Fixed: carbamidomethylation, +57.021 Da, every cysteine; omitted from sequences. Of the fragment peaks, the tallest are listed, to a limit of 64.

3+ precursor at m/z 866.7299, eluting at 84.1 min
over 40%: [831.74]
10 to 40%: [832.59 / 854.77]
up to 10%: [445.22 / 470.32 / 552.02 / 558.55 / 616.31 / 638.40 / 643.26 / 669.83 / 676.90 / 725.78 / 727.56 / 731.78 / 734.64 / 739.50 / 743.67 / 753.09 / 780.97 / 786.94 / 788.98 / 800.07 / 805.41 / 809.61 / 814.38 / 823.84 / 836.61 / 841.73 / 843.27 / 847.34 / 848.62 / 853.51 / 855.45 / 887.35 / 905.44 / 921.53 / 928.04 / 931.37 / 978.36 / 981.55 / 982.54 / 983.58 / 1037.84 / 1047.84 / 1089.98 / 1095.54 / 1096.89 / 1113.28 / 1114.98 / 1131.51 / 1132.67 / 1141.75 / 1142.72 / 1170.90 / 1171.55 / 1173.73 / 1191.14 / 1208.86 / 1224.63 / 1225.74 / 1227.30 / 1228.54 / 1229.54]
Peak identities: [(853.51, "y8"), (982.54, "y9"), (1095.54, "y10"), (676.90, "y12(2+)"), (734.64, "y13(2+)"), (905.44, "b7"), (1141.75, "b19(2+)"), (887.35, "b7-H2O"), (1228.54, "b10-H2O"), (983.58, "y9 iso1"), (1229.54, "b10-H2O iso1")]
Matches:
- EEFTHTCPEDKEIENTYASVAK: firm, 99%
Modifications: only the fixed ones
Chemical formula: C111H168N28O42S
Precursor mass error: +3.3 ppm
Matched intensity: 13%
From protein: Chloride intracellular channel protein (CLIC2, A0A8C0TF26)
Organism: Canis lupus
Order not shown by the fragments: E1-C7, P8-E9, K11-E12, N15-S19, V20-K22

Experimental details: Taxonomy: Canis lupus familiaris. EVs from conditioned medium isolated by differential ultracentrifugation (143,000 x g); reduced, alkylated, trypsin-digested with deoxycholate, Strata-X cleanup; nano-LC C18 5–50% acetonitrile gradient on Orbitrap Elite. The sample: strain: MDCK; material: extracellular vesicles from conditioned medium; medium: MEM with 5% exosome-depleted FBS; extract: ultracentrifugation pellet, tryptic digest. Protease used: trypsin. For these measurements the instrument was LTQ Orbitrap Elite. Fragment tolerance: 0.5 m/z.